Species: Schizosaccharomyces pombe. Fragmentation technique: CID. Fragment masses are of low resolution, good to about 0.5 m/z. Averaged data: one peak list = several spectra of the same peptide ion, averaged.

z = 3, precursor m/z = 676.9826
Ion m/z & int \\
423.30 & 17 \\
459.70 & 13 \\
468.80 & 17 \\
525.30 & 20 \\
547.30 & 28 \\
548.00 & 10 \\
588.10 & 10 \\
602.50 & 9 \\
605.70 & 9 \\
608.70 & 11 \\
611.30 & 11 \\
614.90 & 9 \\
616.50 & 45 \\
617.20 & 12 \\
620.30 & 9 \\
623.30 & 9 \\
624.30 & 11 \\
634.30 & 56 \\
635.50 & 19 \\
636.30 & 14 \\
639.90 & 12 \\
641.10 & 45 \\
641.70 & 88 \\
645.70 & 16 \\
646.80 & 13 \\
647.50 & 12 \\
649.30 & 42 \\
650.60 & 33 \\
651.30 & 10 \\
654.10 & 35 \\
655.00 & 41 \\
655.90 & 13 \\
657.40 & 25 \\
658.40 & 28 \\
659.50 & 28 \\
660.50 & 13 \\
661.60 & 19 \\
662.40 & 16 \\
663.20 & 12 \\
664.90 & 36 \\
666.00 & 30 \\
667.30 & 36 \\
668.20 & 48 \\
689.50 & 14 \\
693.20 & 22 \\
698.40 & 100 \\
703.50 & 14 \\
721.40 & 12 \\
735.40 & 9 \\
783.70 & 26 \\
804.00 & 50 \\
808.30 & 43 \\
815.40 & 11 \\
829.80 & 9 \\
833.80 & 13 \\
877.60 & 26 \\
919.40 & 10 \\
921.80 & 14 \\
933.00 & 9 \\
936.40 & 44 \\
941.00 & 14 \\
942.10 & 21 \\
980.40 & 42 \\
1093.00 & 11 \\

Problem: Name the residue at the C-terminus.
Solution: Lysine (K).

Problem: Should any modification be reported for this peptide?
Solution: Yes. To be listed: carbamidomethylation on C9.

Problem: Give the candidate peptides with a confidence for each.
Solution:
- GEGGYGISC(+57.02)VIQDGNVFEK - 99%

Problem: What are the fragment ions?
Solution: [(698.40, "y12^2"), (634.30, "b7"), (804.00, "b16^2"), (936.40, "y8"), (808.30, "y7"), (980.40, "b10"), (655.00, "y11^2"), (547.30, "b11^2"), (877.60, "b17^2"), (693.20, "y6 or a8"), (942.10, "b18^2"), (525.30, "y9^2"), (468.80, "y8^2"), (423.30, "y3"), (636.30, "y5"), (611.30, "b12^2"), (919.40, "y8-NH3"), (933.00, "b18-H2O^2")]

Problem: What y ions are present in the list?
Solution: y3, y5, y7, y8, y9, y11 and y12.

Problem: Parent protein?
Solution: Probable oxygen-dependent coproporphyrinogen-III oxidase (hem13, Q9UTE2), residues 44 to 62.

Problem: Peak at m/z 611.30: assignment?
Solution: The signal at m/z 611.30 corresponds to b12^2, namely the first 12 residues (GEGGYGISCVIQ), charge 2+.